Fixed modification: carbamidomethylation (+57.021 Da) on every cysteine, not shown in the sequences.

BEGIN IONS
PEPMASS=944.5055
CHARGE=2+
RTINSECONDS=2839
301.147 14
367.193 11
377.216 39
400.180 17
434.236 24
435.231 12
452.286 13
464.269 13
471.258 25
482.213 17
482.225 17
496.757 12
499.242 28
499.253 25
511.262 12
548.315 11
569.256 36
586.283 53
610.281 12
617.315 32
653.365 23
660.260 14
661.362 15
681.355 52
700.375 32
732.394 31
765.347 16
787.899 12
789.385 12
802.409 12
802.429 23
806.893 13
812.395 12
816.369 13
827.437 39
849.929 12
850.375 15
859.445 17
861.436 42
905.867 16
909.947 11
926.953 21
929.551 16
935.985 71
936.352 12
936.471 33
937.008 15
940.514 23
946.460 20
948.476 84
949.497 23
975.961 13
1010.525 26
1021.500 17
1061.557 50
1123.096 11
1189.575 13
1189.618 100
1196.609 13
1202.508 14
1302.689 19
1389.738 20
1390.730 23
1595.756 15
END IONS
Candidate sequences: {"GLDNVSIQLSEANLGTTR": "highly likely"}
Molecular formula: C78H134N24O30; Calculated mass: 1886.9698 Da; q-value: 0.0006; Protein's organism: Candidatus Lokiarchaeum; Precursor neutral mass: 1886.996 Da
Matched peaks: 377.216 y3 +TTR; 434.236 y4 +G; 661.362 y6 +NL; 732.394 y7 +A; 861.436 y8 +E; 948.476 y9 +S; 1061.557 y10 +L; 1189.618 y11 +Q; 1302.689 y12 +I; 1389.738 y13 +S; 859.445 y16(2+) +DNV; 400.180 b4; 499.253 b5 +V; 586.283 b6 +S; 827.437 b8 +IQ; 940.514 b9 +L; 482.225 b5-NH3; 569.256 b6-NH3; 681.355 b7-H2O; 1010.525 b10-NH3; 471.258 a5; 935.985 prec-NH3(2+); 1390.730 y13 iso1

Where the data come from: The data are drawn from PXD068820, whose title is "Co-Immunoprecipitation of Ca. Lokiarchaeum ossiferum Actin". In terms of species, the sample is from Candidatus Lokiarchaeum ossiferum. Sample conditions: material: formaldehyde-crosslinked cell lysate; treatment: IgG beads (control); extract: immunoprecipitation, on-bead digest. enzyme=trypsin. Measured on timsTOF HT.